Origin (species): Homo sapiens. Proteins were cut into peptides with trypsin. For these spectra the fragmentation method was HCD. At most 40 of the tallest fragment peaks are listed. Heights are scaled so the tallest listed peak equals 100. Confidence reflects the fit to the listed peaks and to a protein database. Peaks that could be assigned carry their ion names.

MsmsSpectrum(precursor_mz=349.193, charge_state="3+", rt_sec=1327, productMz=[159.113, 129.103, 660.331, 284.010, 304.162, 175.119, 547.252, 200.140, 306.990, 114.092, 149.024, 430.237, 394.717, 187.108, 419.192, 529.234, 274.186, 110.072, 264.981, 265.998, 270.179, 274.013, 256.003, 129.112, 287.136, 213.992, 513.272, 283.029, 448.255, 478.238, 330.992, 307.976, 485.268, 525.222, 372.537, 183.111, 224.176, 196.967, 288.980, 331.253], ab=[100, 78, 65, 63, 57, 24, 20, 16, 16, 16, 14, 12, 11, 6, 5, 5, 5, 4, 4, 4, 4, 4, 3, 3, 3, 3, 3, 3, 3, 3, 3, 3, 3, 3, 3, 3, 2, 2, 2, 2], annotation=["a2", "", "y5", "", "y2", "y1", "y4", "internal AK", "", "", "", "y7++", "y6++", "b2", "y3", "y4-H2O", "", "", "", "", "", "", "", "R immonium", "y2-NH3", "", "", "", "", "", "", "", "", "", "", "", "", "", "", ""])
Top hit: SVAKLQDER
How sure: 99%
Theoretical neutral mass: 1044.5564 Da
Cleavages seen: 7 of 8
Precursor neutral mass: 1044.557 Da